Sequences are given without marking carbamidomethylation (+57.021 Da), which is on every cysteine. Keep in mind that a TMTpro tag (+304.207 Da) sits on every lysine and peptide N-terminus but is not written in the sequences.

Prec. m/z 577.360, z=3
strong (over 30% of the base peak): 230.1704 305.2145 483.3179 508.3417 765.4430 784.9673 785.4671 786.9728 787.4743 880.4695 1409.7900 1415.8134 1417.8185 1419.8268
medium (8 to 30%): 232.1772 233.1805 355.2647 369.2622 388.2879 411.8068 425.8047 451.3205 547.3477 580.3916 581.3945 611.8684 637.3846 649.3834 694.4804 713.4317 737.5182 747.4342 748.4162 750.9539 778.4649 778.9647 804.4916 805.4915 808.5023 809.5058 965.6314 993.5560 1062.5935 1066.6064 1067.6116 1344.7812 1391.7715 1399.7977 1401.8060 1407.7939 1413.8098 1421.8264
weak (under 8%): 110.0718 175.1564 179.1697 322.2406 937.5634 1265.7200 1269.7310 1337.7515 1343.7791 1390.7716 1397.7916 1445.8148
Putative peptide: KIDQEGK (confident, 99%)
Calculated monoisotopic mass: 1729.0556 Da; Share of listed intensity explained: 30%; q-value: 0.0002; Protein's organism: Homo sapiens; Observed mass: 1729.058 Da
Assignments: 305.2145 -> tag ion; 369.2622 -> b1 2+; 425.8047 -> b2 2+; 451.3205 -> y1; 483.3179 -> b3 2+; 508.3417 -> y2; 547.3477 -> b4 2+; 611.8684 -> b5 2+; 637.3846 -> y3; 737.5182 -> b1; 747.4342 -> y4-H2O; 748.4162 -> y4-NH3; 765.4430 -> y4; 880.4695 -> y5; 965.6314 -> b3; 993.5560 -> y6

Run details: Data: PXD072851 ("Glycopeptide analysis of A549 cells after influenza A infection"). Sample details: organism: Homo sapiens; influenza A virus; strain: A549; material: cells; fraction: F14. Proteins were subjected to digestion with trypsin. Dissociation method: HCD.